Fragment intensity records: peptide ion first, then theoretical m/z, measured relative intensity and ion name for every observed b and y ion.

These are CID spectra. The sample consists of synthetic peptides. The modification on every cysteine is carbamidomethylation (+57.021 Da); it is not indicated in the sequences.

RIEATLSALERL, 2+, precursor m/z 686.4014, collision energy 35
288.203 3 y2
399.235 3 b3
470.272 1 b4
530.330 2 y4
551.809 1 y10++
571.320 28 b5
601.367 2 y5
608.351 3 y11++
620.854 100 b11++
771.436 3 b7
801.483 1 y7
842.473 6 b8
902.531 2 y8
955.557 6 b9
973.568 8 y9
1084.600 10 b10
1102.610 4 y10
1215.694 4 y11

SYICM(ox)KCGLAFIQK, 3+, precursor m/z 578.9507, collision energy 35
251.103 12 b2
275.171 1 y2
364.187 4 b3
388.255 2 y3
400.177 1 b6++
468.752 2 y8++
480.193 5 b7++
508.704 3 b8++
524.217 2 b4
532.800 2 y9++
535.324 11 y4
565.246 10 b9++
600.764 3 b10++
606.361 30 y5
671.253 3 b5
674.298 3 b11++
686.333 56 y11++
719.445 5 y6
730.840 2 b12++
742.875 100 y12++
776.466 9 y7
794.870 6 b13++
799.348 1 b6
824.406 4 y13++
936.497 1 y8

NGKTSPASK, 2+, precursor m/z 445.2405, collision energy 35
147.113 6 y1
172.072 2 b2
201.111 2 b4++
234.145 8 y2
245.137 2 y5++
300.167 5 b3
305.182 2 y3
359.708 29 y7++
372.188 3 b8++
388.219 29 y8++
401.214 37 b4
402.235 22 y4
488.246 6 b5
489.267 23 y5
590.314 100 y6
656.336 9 b7
718.409 7 y7
743.368 10 b8
775.431 3 y8

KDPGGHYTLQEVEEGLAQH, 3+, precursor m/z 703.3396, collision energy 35
244.129 7 b2
284.135 1 y2
355.172 9 y3
378.177 2 b7++
428.701 3 b8++
455.225 1 b5
468.257 5 y4
485.243 6 b9++
525.278 24 y5
549.272 19 b10++
570.270 2 y10++
592.284 5 b6
613.794 34 b11++
626.812 3 y11++
654.321 24 y6
663.328 51 b12++
727.849 22 b13++
755.347 3 b7
758.868 1 y13++
783.363 38 y7
792.370 31 b14++
820.881 12 b15++
827.397 2 y14++
855.908 9 y15++
856.395 7 b8
877.423 27 b16++
882.432 19 y8
884.418 4 y16++
912.942 12 b17++
932.945 100 y17++
969.479 9 b9
976.971 18 b18++
990.458 18 y18++
1011.474 13 y9
1097.537 2 b10
1139.533 4 y10
1226.580 1 b11
1252.617 2 y11

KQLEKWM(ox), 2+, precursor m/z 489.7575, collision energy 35
166.053 9 y1
257.161 9 b2
352.133 29 y2
370.245 7 b3
407.235 9 b6++
425.710 13 y6++
480.228 31 y3
499.287 7 b4
609.270 33 y4
627.382 20 b5
722.354 100 y5
813.462 11 b6
850.413 76 y6

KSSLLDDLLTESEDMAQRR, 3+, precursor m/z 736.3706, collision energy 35
331.220 6 y2
388.695 2 y6++
416.250 1 b4
453.217 1 y7++
493.282 1 b9++
496.733 4 y8++
529.334 2 b5
530.316 1 y4
561.254 2 y9++
608.327 2 b11++
611.778 3 y10++
644.361 4 b6
651.843 2 b12++
661.356 7 y5
668.320 8 y11++
716.364 7 b13++
724.862 18 y12++
759.388 5 b7
773.878 2 b14++
776.383 2 y6
782.375 21 y13++
839.398 2 b15++
839.889 28 y14++
872.472 5 b8
874.917 4 b16++
896.431 28 y15++
905.426 3 y7
952.973 13 y16++
985.556 3 b9
992.458 2 y8
996.489 44 y17++
1016.996 4 b18++
1040.005 100 y18++
1121.500 3 y9
1546.748 1 b14